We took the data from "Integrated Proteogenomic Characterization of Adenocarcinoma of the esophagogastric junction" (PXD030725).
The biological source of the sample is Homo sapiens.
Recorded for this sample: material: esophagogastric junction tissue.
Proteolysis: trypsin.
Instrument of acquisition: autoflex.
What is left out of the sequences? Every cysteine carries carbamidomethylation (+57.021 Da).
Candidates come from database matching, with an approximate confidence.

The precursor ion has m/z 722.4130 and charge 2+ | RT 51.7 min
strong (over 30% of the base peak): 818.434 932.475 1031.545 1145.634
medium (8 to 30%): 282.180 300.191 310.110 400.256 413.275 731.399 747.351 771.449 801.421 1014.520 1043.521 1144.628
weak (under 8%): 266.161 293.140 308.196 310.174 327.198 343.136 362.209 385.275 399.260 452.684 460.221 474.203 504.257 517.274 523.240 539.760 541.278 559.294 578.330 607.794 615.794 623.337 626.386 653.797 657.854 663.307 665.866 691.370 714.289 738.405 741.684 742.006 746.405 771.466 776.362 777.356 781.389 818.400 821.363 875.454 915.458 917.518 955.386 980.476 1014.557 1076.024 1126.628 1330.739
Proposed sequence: ISVLVNSNSELIR
Est. probability: 99%
PTMs: none; Calculated monoisotopic mass: 1442.8093 Da; Explained intensity: 56%; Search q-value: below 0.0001; Specificity: one end was not made by the enzyme; Stretches of unproven order: S2-V3, N8-R13
Annotated peaks: b(3)-H2O 282.180 | b(3) 300.191 | internal SVLV 399.260 | b(4) 413.275 | b(6) 626.386 | y(12)^2+ 665.866 | y(6) 731.399 | y(7) 818.434 | y(8)-NH3 915.458 | y(8) 932.475 | y(9)-NH3 1014.520 | y(9) 1031.545 | y(10)-H2O 1126.628 | y(10) 1144.628 | y(10) iso1 1145.634 | y(12) 1330.739